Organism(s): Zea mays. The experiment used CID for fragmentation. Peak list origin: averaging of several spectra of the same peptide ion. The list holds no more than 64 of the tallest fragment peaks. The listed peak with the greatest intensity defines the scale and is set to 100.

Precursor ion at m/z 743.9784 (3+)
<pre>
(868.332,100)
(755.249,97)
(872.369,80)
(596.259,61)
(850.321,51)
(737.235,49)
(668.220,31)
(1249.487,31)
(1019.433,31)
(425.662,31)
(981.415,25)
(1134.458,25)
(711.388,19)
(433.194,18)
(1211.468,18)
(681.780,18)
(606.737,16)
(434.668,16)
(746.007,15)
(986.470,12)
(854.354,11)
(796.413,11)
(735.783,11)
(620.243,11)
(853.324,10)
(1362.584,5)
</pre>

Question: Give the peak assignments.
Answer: 868.332 -> b8+ | 755.249 -> b7+ | 872.369 -> y6+ | 596.259 -> y4+ | 850.321 -> b8-H2O+ | 737.235 -> b7-H2O+ | 668.220 -> b6+ | 1249.487 -> y9+ | 1019.433 -> y7+ | 425.662 -> b8-H2O++ | 981.415 -> b9+ | 1134.458 -> y8+ | 433.194 -> y3+ | 1211.468 -> b11+ | 681.780 -> y10++ | 434.668 -> b8++ | 854.354 -> y6-H2O+ | 735.783 -> b13-NH3++ | 1362.584 -> y10+

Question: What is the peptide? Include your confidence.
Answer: NHDDDASILDDFEFYEER, firm

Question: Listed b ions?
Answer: b6, b7, b8, b9 and b11.

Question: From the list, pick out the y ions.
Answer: y3, y4, y6, y7, y8, y9 and y10.